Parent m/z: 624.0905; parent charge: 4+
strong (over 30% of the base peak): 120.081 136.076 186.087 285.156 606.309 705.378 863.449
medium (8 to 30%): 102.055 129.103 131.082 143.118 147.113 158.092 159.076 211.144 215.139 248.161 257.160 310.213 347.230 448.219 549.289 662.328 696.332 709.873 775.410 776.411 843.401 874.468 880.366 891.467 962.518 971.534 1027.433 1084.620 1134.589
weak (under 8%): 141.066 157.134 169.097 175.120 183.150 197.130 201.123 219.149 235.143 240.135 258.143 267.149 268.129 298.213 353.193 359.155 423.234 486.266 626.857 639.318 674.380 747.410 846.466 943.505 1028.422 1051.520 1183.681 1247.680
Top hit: NAVYPIVPGHEIAGIVSAVGSDVTK
Posterior probability: 99%
Modifications: none
Calculated monoisotopic mass: 2492.3275 Da
Precursor error: +2.2 ppm
Explained intensity: 64%
Cleavages seen: 13 of 24
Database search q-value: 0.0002
Neutral mass: 2492.333 Da
Residues the ladder does not order: N1-A2, P5-G14, S21-D22
Interpreted peaks:
m/z 102.06: imm E
m/z 129.10: y1-H2O
m/z 131.08: int. SA-CO
m/z 136.08: imm Y
m/z 141.07: int. SA-H2O
m/z 147.11: y1
m/z 158.09: a2
m/z 159.08: int. SA
m/z 183.15: int. PI-CO
m/z 186.09: b2
m/z 197.13: int. VP
m/z 201.12: int. VT
m/z 211.14: int. PI
m/z 240.14: int. VSA-H2O
m/z 248.16: y2
m/z 257.16: a3
m/z 258.14: int. VSA
m/z 267.15: b3-H2O
m/z 268.13: b3-NH3
m/z 285.16: b3
m/z 310.21: int. PIV
m/z 347.23: y3
m/z 353.19: y7++
m/z 359.16: int. VGSD
m/z 448.22: b4
m/z 549.29: y5
m/z 606.31: y6
m/z 705.38: y7
m/z 709.87: b14++
m/z 776.41: y8
m/z 863.45: y9
m/z 962.52: y10

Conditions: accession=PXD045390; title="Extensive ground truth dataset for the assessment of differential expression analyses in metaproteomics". The digesting enzyme was trypsin. Which instrument and fragmentation? Orbitrap Exploris 480 and HCD.